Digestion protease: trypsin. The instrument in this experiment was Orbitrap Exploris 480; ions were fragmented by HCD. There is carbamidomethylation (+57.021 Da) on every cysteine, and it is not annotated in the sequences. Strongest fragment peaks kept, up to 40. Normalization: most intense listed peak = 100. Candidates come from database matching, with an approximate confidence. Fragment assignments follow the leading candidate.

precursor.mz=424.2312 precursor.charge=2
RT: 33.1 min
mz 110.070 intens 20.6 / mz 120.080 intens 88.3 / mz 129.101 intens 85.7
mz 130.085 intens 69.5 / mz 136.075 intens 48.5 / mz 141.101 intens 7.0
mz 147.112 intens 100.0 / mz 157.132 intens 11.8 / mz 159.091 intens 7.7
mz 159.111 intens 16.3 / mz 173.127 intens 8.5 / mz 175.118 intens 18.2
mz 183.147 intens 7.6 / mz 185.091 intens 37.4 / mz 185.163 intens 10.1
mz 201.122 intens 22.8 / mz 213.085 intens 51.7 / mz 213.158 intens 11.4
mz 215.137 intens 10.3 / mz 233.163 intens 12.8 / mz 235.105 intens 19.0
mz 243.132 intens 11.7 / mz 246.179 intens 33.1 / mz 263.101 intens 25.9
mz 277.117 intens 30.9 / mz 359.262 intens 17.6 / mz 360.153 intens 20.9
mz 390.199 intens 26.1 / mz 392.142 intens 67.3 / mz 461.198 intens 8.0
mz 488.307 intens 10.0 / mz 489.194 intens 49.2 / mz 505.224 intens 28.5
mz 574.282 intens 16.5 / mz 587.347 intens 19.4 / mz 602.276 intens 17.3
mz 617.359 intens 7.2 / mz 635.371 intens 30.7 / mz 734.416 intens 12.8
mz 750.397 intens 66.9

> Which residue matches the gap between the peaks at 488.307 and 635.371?
The difference is 147.064, which corresponds to phenylalanine (F), residue mass 147.068.

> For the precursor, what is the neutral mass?
846.448 Da; that is (m/z − 1.00728) times 2.

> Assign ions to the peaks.
147.112 y1 +K
246.179 y2 +V
359.262 y3 +L
488.307 y4 +E
635.371 y5 +F
750.397 y6 +D
213.085 b2 +PD
360.153 b3 +F
489.194 b4 +E
602.276 b5 +L
129.101 y1-H2O
130.085 y1-NH3
617.359 y5-H2O
185.091 a2
461.198 a4
574.282 a5
185.163 internal LV-CO
213.158 internal LV
215.137 internal EL-CO
235.105 internal DF-CO
243.132 internal EL
263.101 internal DF
277.117 internal FE
390.199 internal FEL
392.142 internal DFE
505.224 internal DFEL
120.080 immonium F

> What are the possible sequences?
1) PDFELVK 0.99

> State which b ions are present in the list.
b2, b3, b4 and b5.

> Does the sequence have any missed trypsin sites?
No site was missed.

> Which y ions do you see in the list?
y1, y2, y3, y4, y5 and y6.